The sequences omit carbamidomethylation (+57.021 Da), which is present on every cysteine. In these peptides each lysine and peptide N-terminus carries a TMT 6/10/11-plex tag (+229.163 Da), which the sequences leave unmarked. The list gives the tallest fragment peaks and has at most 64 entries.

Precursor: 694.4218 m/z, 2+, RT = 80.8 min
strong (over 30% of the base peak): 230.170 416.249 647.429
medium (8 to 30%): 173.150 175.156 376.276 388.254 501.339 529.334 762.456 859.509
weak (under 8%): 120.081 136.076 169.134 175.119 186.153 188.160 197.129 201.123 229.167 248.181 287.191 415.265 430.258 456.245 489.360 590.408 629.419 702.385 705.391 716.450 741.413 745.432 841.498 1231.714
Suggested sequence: WLPN(deam)GTLK
Probability correct: 0.99
Share of listed intensity explained: 82%; Bond coverage: 7 of 7; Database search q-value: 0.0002
Identified fragments: 376.276 (y1), 489.360 (y2), 590.408 (y3), 647.429 (y4), 762.456 (y5), 859.509 (y6), 430.258 (y6²⁺), 416.249 (b1), 529.334 (b2), 741.413 (b4), 629.419 (y4-H2O), 745.432 (y5-NH3), 841.498 (y6-H2O), 388.254 (a1), 501.339 (a2), 230.170 (whole tag)

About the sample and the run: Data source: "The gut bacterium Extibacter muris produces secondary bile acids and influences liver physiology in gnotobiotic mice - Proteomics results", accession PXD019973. Sample: Mus musculus. Sample conditions: material: liver. The proteins underwent trypsin digestion. Instrument of acquisition: Q Exactive HF.